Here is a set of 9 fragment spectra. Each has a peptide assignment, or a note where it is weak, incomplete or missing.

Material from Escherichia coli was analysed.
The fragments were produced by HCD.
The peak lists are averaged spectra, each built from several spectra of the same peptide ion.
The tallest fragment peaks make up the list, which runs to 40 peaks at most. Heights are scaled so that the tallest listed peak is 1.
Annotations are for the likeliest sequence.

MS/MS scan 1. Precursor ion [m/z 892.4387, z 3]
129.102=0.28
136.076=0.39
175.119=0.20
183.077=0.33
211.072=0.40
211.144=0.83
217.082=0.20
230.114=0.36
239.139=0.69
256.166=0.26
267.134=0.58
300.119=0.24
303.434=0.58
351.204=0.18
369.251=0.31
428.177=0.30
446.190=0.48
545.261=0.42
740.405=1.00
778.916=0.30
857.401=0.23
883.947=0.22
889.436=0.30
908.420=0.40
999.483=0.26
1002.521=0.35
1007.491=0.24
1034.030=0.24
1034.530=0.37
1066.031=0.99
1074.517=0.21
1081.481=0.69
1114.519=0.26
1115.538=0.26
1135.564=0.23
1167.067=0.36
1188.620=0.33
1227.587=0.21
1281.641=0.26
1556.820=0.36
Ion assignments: 175.119 (y1); 740.405 (y7); 999.483 (y10); 1114.519 (y11); 1227.587 (y12); 1066.031 (y20^2+); 217.082 (b2); 446.190 (b4); 545.261 (b5); 1188.620 (b11); 1034.030 (y20-CH4SO^2+); 300.119 (b3-H2O); 428.177 (b4-H2O); 1034.530 (y20-CH4SO^2+ isotope); 1115.538 (y11 isotope)
Suggested sequence: DTTQVPSTMKVM(+15.99)ILDSGDPNGPLSR
Estimated confidence: likely, 70%
Not ruled out: DTTQVPSTM(+15.99)KVMILDSGDPNGPLSR (unlikely, 20%)
The peaks do not settle the modification site.
Protein match: LPS-assembly lipoprotein LptE (lptE, P0ADC1)
Taxon: Escherichia coli

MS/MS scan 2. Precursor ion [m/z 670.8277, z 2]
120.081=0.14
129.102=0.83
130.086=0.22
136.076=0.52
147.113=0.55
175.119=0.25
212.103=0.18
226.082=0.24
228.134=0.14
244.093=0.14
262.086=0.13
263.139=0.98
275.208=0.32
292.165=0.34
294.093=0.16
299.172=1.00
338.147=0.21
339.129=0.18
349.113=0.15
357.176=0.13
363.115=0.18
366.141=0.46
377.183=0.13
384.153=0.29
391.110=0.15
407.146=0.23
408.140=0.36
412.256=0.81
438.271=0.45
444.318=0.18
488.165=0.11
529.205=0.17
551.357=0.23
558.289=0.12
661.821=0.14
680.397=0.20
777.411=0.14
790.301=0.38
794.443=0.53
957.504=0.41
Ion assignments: 147.113 (y1); 275.208 (y2); 438.271 (y3); 551.357 (y4); 680.397 (y5); 794.443 (y6); 957.504 (y7); 558.289 (y9^2+); 226.082 (b2); 384.153 (b4); 790.301 (b7); 129.102 (y1-H2O); 130.086 (y1-NH3); 777.411 (y6-NH3); 366.141 (b4-H2O); 529.205 (b5-H2O); 661.821 (precursor-H2O^2+); 244.093 (NE internal); 292.165 (YK internal); 357.176 (NEI internal); 136.076 (imm. Y)
Suggested sequence: E(-18.01)NGTYNEIYKK
Estimated confidence: confident, 99%
Explained intensity: 55%
Protein match: Glutamine-binding periplasmic protein (glnH, P0AEQ3)
Taxon: Escherichia coli

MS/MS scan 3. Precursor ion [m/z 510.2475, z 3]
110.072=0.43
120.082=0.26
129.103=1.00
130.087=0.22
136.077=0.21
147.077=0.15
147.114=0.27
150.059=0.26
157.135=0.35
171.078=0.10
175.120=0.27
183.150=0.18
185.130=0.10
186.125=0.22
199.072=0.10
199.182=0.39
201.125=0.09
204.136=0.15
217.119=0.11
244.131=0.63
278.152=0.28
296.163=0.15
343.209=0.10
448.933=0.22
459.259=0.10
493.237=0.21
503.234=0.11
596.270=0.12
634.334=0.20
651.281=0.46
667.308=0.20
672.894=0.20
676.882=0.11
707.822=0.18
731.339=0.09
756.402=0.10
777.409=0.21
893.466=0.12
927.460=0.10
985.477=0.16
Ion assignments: 147.114 (y1); 204.136 (y2); 596.270 (y5); 667.308 (y6); 927.460 (y8); 129.103 (y1-H2O); 130.087 (y1-NH3); 186.125 (y2-H2O); 199.072 (b2-H2O); 731.339 (b7-H2O); 120.082 (imm. F); 136.077 (imm. Y)
Suggested sequence: ESEAGKFLADNYGK
Estimated confidence: probable, 90%
Explained intensity: 33%
Protein match: Ribonuclease I (rna, P21338)
Taxon: Escherichia coli

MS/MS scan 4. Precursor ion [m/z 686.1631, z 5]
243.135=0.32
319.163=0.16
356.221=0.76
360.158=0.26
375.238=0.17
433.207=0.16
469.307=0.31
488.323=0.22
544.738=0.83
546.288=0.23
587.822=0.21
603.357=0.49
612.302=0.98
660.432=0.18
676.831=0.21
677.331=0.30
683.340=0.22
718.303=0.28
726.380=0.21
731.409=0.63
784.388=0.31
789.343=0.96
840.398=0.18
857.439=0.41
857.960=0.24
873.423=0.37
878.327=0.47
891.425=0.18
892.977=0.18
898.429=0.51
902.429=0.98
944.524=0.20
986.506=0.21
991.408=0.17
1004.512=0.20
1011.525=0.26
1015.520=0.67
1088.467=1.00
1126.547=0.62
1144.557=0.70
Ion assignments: 375.238 (y3); 488.323 (y4); 603.357 (y5); 731.409 (y6); 944.524 (y8); 891.425 (b8); 1004.512 (b9); 873.423 (b8-H2O); 986.506 (b9-H2O)
Suggested sequence: EADKLGYNLVVLDSQNNPAKELANVQDLTVR
Estimated confidence: probable, 90%
Explained intensity: 17%
Protein match: Ribose import binding protein RbsB (rbsB, P02925)
Taxon: Escherichia coli

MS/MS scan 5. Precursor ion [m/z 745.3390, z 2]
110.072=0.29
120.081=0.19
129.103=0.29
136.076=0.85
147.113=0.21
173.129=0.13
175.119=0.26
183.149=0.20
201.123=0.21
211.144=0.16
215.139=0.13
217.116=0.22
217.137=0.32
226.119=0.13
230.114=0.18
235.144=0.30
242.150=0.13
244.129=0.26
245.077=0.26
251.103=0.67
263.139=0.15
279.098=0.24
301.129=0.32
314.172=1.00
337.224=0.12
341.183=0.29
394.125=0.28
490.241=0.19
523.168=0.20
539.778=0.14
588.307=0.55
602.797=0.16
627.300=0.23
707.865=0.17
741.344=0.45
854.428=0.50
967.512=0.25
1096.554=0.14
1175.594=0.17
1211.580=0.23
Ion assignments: 175.119 (y1); 490.241 (y3); 627.300 (y4); 741.344 (y5); 854.428 (y6); 967.512 (y7); 1096.554 (y8); 1211.580 (y9); 279.098 (b2); 394.125 (b3); 523.168 (b4); 539.778 (y8-H2O^2+); 251.103 (a2); 245.077 (DE internal); 110.072 (imm. H); 136.076 (imm. Y)
Suggested sequence: DYDELLNHWER
Estimated confidence: confident, 99%
Explained intensity: 46%

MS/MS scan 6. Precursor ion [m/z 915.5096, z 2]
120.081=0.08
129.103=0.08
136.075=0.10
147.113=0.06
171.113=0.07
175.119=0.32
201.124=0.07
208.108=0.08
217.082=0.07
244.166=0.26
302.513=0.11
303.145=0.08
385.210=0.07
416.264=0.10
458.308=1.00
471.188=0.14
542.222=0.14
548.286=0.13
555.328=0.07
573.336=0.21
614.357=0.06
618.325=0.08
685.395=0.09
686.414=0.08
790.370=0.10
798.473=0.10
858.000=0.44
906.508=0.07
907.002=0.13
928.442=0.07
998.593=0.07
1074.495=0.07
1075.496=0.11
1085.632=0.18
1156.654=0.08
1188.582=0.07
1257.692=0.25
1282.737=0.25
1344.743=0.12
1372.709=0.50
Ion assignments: 175.119 (y1); 458.308 (y4); 573.336 (y5); 686.414 (y6); 1282.737 (y12); 858.000 (y15^2+); 548.286 (b4); 1257.692 (b11); 1372.709 (b12); 201.124 (a2); 906.508 (precursor-H2O^2+); 907.002 (precursor-NH3^2+); 171.113 (GL internal); 136.075 (imm. Y)
Suggested sequence: DLYRPGETVILN(+0.98)GLLR
Estimated confidence: probable, 90%
Explained intensity: 58%
Protein match: Alpha-2-macroglobulin (yfhM, P76578)
Taxon: Escherichia coli

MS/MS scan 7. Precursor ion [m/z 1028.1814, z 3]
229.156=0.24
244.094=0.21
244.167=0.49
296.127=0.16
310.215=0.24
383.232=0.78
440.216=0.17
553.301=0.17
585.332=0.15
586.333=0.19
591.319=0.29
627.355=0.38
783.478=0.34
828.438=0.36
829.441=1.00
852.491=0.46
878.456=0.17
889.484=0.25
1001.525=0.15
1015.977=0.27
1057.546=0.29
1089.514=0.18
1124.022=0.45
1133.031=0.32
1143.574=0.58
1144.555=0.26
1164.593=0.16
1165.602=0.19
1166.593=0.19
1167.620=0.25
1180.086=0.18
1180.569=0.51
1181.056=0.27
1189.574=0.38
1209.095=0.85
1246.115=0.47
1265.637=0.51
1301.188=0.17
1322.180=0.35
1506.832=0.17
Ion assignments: 586.333 (y10^2+); 878.456 (y16^2+); 1057.546 (y19^2+); 1143.574 (y21^2+); 1209.095 (y22^2+); 1265.637 (y23^2+); 1322.180 (y24^2+); 244.094 (b2); 440.216 (b4); 553.301 (b5); 310.215 (PVL internal)
Suggested sequence: ENPVLIMGDMNISPGDLDIGIGEENRKR
Estimated confidence: probable, 90%
Explained intensity: 28%

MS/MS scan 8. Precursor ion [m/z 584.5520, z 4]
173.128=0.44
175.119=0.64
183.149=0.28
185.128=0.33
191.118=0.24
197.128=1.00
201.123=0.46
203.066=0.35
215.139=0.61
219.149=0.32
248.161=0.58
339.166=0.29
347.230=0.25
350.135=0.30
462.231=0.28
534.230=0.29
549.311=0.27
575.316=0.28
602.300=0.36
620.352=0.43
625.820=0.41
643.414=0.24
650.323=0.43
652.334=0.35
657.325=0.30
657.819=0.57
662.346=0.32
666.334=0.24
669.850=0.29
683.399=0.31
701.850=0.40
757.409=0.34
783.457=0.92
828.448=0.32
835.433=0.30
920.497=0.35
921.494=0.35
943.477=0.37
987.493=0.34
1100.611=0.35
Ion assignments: 248.161 (y2); 347.230 (y3); 549.311 (y10^2+); 835.433 (y14^2+); 666.334 (b6); 943.477 (y9-NH3); 339.166 (b3-H2O); 215.139 (a2)
Suggested sequence: ELNATHWIC(+57.02)LHDITANVVTK
Estimated confidence: possible, 60%

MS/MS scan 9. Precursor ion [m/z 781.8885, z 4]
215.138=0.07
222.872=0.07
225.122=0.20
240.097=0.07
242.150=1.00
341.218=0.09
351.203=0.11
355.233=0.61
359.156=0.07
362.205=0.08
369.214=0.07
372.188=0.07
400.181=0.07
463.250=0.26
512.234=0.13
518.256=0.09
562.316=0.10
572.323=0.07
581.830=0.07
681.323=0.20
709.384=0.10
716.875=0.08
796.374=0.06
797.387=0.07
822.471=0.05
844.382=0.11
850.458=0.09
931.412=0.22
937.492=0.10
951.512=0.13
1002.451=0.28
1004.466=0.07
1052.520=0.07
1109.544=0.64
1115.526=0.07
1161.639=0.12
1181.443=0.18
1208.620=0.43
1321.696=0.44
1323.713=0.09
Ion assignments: 518.256 (y4); 681.323 (y5); 844.382 (y6); 931.412 (y7); 1002.451 (y8); 1115.526 (y9); 372.188 (y3-NH3); 512.234 (b5-H2O); 1052.520 (b11-H2O)
Suggested sequence: EATIDVN(+0.98)ALAAKQPVTEQEIASYYEQNK
Estimated confidence: possible, 60%